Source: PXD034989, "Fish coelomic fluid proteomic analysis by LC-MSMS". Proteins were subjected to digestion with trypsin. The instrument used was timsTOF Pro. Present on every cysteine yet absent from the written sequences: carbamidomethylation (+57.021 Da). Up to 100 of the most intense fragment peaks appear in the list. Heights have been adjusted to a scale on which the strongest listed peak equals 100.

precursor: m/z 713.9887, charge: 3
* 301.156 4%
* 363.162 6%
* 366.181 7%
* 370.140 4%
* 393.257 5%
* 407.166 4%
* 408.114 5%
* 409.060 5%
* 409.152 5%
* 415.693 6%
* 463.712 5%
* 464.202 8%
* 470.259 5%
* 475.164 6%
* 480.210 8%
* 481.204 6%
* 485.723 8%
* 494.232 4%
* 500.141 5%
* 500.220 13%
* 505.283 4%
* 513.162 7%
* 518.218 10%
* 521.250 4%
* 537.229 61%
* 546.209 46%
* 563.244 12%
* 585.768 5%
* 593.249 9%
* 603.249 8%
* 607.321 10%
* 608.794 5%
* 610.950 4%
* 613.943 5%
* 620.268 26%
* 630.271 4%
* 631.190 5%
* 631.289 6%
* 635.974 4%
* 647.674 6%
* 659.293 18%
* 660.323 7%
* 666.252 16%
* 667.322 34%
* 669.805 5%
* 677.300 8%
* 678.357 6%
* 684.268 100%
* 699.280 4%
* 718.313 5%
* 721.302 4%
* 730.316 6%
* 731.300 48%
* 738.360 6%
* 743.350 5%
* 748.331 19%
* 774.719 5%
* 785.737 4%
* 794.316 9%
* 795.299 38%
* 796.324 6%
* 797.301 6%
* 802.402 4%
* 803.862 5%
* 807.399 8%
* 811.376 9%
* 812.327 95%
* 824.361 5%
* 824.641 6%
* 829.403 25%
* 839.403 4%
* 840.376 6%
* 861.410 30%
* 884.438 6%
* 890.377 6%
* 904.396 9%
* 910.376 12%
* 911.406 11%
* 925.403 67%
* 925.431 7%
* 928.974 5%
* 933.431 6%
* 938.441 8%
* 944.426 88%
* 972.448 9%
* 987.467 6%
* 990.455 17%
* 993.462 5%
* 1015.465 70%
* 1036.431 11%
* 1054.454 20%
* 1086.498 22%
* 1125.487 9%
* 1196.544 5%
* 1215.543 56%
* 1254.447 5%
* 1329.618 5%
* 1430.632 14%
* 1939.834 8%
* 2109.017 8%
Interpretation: NYMHIGIDAAELQM[Oxidation]GDSMK
ID confidence: 98%
Runners-up: nothing close
PTMs: oxidation on M14
Monoisotopic mass: 2138.9435 Da
Cleavages seen: 12 of 18
Protein match: Complement C3-like (LOC113097363, A0A6P6PBH0)
Location: 452-470
Neutral mass: 2138.944 Da
Annotated peaks:
y4+: 480.21
y5+: 537.23
y6+: 684.27
y7+: 812.33
y8+: 925.40
y9+: 1054.45
y10+: 1125.49
y10++: 563.24
b3+: 409.15
b4+: 546.21
b5+: 659.29
b7+: 829.40
b8+: 944.43
b9+: 1015.47
b10+: 1086.50
b11+: 1215.54
y6-CH4SO+: 620.27
y6-H2O+: 666.25
y7-CH4SO+: 748.33
y7-H2O+: 794.32
y7-NH3+: 795.30
y8-CH4SO+: 861.41
y9-CH4SO+: 990.46
y9-H2O+: 1036.43
b6-NH3+: 699.28
b7-H2O+: 811.38
b8-H2O++: 463.71
b8-NH3++: 464.20
a4+: 518.22
a9+: 987.47